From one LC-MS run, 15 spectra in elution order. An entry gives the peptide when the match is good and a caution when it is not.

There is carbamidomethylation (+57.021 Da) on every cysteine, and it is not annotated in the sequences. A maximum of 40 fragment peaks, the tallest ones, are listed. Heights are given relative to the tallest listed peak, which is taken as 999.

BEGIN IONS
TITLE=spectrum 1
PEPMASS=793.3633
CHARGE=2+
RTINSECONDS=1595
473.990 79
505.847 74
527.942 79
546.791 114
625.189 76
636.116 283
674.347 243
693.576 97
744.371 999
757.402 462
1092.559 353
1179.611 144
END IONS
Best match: S[+79.9663]APASPTHPGLMSPR [very likely]
Marked peaks: 757.402: y7, 1092.559: y10, 546.791: y10(2+), 1179.611: y11, 674.347: y13(2+), 744.371: p-H3PO4(2+)

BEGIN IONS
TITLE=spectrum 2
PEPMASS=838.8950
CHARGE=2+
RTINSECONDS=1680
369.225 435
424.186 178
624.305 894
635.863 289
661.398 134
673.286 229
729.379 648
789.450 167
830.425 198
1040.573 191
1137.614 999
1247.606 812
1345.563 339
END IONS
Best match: T[+79.9663]PSSSPPITPPASETK [toss-up]; TPSSS[+79.9663]PPITPPASETK [long shot]; TPS[+79.9663]SSPPITPPASETK [long shot]; TPSS[+79.9663]SPPITPPASETK [long shot]
Localization is not certain.
Marked peaks for the first candidate: 729.379: y7, 830.425: y8, 1040.573: y10, 1137.614: y11

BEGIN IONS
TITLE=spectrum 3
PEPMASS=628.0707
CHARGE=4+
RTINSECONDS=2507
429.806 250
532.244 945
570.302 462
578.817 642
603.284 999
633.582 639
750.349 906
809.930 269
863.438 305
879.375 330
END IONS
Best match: GVTIPYRPKPSSS[+79.9663]PVIFAGGQDR [long shot]; GVTIPYRPKPS[+79.9663]SSPVIFAGGQDR [long shot]; GVTIPY[+79.9663]RPKPSSSPVIFAGGQDR [long shot]; GVTIPYRPKPSS[+79.9663]SPVIFAGGQDR [long shot]
Localization is not certain.
Marked peaks for the first candidate: 532.244: y5, 603.284: y6, 750.349: y7, 863.438: y8

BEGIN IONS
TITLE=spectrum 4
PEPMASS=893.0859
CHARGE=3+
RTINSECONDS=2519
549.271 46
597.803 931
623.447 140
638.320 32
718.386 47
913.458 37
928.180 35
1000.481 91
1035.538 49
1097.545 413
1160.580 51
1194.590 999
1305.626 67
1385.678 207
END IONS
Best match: LGHPEALSAGTGS[+79.9663]PQPPSFTYAQQR [toss-up]; LGHPEALS[+79.9663]AGTGSPQPPSFTYAQQR [long shot]; LGHPEALSAGT[+79.9663]GSPQPPSFTYAQQR [long shot]
Localization is not certain.
Marked peaks for the first candidate: 913.458: y7, 1000.481: y8, 1097.545: y9, 549.271: y9(2+), 1194.590: y10, 597.803: y10(2+), 718.386: b7, 1305.626: y11-NH3, 1160.580: b13-H3PO4, 1385.678: b15-H3PO4

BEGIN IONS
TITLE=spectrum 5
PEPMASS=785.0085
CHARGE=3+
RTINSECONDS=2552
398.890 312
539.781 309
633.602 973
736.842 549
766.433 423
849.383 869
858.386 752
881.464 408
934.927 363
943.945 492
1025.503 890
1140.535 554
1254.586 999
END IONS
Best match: SNS[+79.9663]VGIQDAFNDGSDSTFQKR [toss-up]; S[+79.9663]NSVGIQDAFNDGSDSTFQKR [long shot]
Localization is not certain.
Marked peaks for the first candidate: 766.433: y6, 881.464: y7, 1025.503: y9, 1140.535: y10, 1254.586: y11, 736.842: y13(2+), 858.386: y15(2+), 849.383: y15-H2O(2+), 934.927: y17-NH3(2+)

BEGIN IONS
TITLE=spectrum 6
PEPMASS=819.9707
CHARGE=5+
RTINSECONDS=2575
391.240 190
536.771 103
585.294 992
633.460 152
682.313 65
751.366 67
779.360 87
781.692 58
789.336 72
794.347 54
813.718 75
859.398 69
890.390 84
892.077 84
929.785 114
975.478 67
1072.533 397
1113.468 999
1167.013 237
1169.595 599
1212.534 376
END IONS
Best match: [-17.0265]-QIAQSKEDDDVIVNKPHVS[+79.9663]DEEEEEPPFYHHPFK [toss-up]
Marked peaks: 975.478: y7, 1072.533: y8, 536.771: y8(2+), 1169.595: y9, 585.294: y9(2+), 1113.468: b10, 1212.534: b11, 890.390: b23(3+), 751.366: b7-NH3, 682.313: int PFYHH, 779.360: int PPFYHH

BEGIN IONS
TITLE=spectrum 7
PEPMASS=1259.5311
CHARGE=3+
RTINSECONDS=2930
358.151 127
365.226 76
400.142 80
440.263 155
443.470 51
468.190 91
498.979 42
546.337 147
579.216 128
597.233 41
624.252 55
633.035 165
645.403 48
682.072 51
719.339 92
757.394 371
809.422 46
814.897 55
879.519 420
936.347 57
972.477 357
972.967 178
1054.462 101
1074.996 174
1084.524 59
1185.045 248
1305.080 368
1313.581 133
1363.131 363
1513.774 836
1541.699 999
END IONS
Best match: [-17.0265]-QGSGS[+79.9663]SQPMEVQEGYGFGSGDDPYSSAEPHVSGVKR [long shot]; [-17.0265]-QGS[+79.9663]GSSQPMEVQEGYGFGSGDDPYSSAEPHVSGVKR [long shot]; [-17.0265]-QGSGSS[+79.9663]QPMEVQEGYGFGSGDDPYSSAEPHVSGVKR [long shot]
Localization is not certain.
Marked peaks for the first candidate: 546.337: y5, 645.403: y6, 879.519: y8, 440.263: y8(2+), 1513.774: y14, 757.394: y14(2+), 814.897: y15(2+), 972.967: y19(2+), 1074.996: y21(2+), 1185.045: y23(2+), 1313.581: y25(2+), 1363.131: y26(2+), 1541.699: y29(2+), 1305.080: y25-NH3(2+), 597.233: b7-H3PO4

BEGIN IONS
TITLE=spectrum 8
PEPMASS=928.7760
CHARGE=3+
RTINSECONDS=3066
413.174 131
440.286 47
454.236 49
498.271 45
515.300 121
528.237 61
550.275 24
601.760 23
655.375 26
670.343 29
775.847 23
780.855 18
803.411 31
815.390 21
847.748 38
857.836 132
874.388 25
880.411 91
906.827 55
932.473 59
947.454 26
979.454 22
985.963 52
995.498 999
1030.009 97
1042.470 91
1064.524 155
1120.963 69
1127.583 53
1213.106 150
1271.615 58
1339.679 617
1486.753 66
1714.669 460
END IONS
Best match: GSVPLSSS[+79.9663]PPATHFPDETEITNPVPK [very likely]
Marked peaks: 440.286: y4, 655.375: y6, 1127.583: y10, 1339.679: y12, 670.343: y12(2+), 1486.753: y13, 995.498: y18(2+), 803.411: y14-H2O(2+), 1030.009: y19-H3PO4(2+), 874.388: b9-H2O, 1042.470: b11-H2O

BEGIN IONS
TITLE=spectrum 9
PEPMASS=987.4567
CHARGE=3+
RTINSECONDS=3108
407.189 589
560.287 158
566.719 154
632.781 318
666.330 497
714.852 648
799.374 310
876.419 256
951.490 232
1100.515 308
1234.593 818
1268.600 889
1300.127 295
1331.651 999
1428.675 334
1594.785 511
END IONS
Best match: HSPAPPPDPGFPAPS[+79.9663]PPPADSPSEGFSLK [very likely]
Marked peaks: 951.490: y9, 1234.593: y12, 1331.651: y13, 666.330: y13(2+), 1428.675: y14, 714.852: y14(2+), 799.374: b8, 1100.515: b11, 1268.600: b13, 1594.785: y16-H3PO4, 407.189: int PPPD

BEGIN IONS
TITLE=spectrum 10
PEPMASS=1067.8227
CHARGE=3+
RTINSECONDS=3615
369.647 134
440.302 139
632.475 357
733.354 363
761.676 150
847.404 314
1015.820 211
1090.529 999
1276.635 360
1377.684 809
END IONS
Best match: TEQGGAHFS[+79.9663]VSSLAEGSVTSVGSVNPAENFR [long shot]; TEQGGAHFSVS[+79.9663]SLAEGSVTSVGSVNPAENFR [long shot]; TEQGGAHFSVSS[+79.9663]LAEGSVTSVGSVNPAENFR [long shot]; T[+79.9663]EQGGAHFSVSSLAEGSVTSVGSVNPAENFR [long shot]
Localization is not certain.
Marked peaks for the first candidate: 733.354: y6, 847.404: y7, 1090.529: y10, 1276.635: y12, 1377.684: y13

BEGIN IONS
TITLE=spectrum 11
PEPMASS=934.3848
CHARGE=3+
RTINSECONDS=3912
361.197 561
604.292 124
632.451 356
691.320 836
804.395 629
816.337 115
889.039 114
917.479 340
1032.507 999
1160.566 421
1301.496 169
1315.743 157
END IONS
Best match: KEEENADS[+79.9663]DDEGELQDLLSQDWR [very likely]
Marked peaks: 361.197: y2, 604.292: y4, 691.320: y5, 804.395: y6, 917.479: y7, 1032.507: y8, 1160.566: y9, 816.337: b7

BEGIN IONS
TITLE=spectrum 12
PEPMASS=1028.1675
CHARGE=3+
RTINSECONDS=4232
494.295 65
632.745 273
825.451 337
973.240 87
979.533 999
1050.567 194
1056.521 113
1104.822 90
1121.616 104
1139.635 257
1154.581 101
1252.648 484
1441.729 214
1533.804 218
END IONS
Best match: SKS[+79.9663]LS[+79.9663]PSLLGYQQPALMAAPLSLADAHR [long shot]; SKSLS[+79.9663]PS[+79.9663]LLGYQQPALMAAPLSLADAHR [long shot]; S[+79.9663]KSLS[+79.9663]PSLLGYQQPALMAAPLSLADAHR [long shot]; SKSLS[+79.9663]PSLLGY[+79.9663]QQPALMAAPLSLADAHR [long shot]
Localization is not certain.
Marked peaks for the first candidate: 979.533: y9, 1050.567: y10, 1121.616: y11, 1252.648: y12, 1533.804: y15

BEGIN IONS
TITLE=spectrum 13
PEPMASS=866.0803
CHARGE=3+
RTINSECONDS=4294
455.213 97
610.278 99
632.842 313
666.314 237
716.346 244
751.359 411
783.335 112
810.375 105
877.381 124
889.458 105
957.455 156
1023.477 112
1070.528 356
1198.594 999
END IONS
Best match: [-17.0265]-QTELFAHFIQPAAQKT[+79.9663]PTS[+79.9663]PLK [toss-up]; [-17.0265]-QTELFAHFIQPAAQKTPT[+79.9663]S[+79.9663]PLK [long shot]; [-17.0265]-QTELFAHFIQPAAQKT[+79.9663]PT[+79.9663]SPLK [long shot]
Localization is not certain.
Marked peaks for the first candidate: 455.213: b4, 810.375: b7, 1070.528: b9, 1198.594: b10

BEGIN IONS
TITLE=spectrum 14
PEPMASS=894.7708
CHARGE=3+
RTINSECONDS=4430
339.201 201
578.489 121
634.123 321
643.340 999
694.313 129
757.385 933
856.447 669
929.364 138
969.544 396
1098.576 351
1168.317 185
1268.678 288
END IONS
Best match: SSGTASSVAFT[+79.9663]PLQGLEIVNPQAAEK [long shot]; SSGTAS[+79.9663]SVAFTPLQGLEIVNPQAAEK [long shot]; SSGTASS[+79.9663]VAFTPLQGLEIVNPQAAEK [long shot]; SS[+79.9663]GTASSVAFTPLQGLEIVNPQAAEK [long shot]
Localization is not certain.
Marked peaks for the first candidate: 643.340: y6, 757.385: y7, 856.447: y8, 969.544: y9, 1098.576: y10, 1268.678: y12, 339.201: int PLQ

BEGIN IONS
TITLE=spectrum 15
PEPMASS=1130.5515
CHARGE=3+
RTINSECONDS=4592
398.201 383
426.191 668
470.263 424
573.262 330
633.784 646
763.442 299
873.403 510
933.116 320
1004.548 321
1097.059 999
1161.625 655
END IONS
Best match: [-17.0265]-QGSGLFSNVLISGHGPGAHPQLPLT[+79.9663]PLT[+79.9663]PTPR [toss-up]; [-17.0265]-QGSGLFSNVLISGHGPGAHPQLPLT[+79.9663]PLTPT[+79.9663]PR [long shot]
Localization is not certain.
Marked peaks for the first candidate: 426.191: b5, 573.262: b6, 873.403: b9, 763.442: y7-H3PO4, 1097.059: y21-H3PO4(2+), 398.201: a5

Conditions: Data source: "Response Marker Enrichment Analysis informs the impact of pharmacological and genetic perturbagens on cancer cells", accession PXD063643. The biological material was derived from Homo sapiens. Sample details: strain: HL-60; material: acute myeloid leukaemia cell line cells; health: acute myeloid leukaemia; treatment: cytarabine; dose: 2 µM; time: 6 h; extract: phosphopeptide enrichment (TiO2). Proteolysis: trypsin. Mass spectrometer used: Q Exactive.